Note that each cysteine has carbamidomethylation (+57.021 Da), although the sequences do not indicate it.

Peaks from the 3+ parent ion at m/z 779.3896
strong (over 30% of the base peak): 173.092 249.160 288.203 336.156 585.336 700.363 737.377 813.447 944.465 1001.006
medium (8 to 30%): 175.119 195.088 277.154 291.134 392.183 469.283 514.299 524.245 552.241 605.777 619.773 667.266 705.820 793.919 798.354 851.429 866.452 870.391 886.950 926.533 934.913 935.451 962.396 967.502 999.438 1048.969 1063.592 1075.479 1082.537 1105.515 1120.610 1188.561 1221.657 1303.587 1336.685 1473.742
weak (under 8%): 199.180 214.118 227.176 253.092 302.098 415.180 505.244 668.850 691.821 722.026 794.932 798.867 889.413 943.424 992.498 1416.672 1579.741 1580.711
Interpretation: TAYIDADLHDTGHILDAPELR, very high
Modified residues: none; Monoisotopic mass: 2335.1444 Da; Share of listed intensity explained: 74%; Bonds covered: 18 of 20; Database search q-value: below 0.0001; Protein: Methyltransferase (FRAAL1391, Q0RQX3); Organism: Frankia alni; Order not shown by the fragments: T1-A2, P18-E19
Fragment assignments:
173.092  b2+
175.119  y1+
195.088  internal GH
199.180  internal IL-CO
227.176  internal IL
249.160  internal YI-CO
253.092  internal HD
277.154  internal YI
288.203  y2+
302.098  internal DAD
336.156  b3+
392.183  internal YID
415.180  internal IDAD
514.299  y4+
585.336  y5+
668.850  y12++
700.363  y6+
705.820  b13++
722.026  y19+++
737.377  y13++
793.919  y14++
813.447  y7+
851.429  y15++
886.950  y16++
926.533  y8+
935.451  y17-H2O++
944.465  y17++
992.498  y18-NH3++
1001.006  y18++
1063.592  y9+
1082.537  y19++
1120.610  y10+
1221.657  y11+
1336.685  y12+
1473.742  y13+

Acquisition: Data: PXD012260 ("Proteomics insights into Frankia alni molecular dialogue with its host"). organism=Frankia alni ACN14a. Recorded for this sample: strain: ACN14a. The digestion used trypsin. The data come from Q Exactive.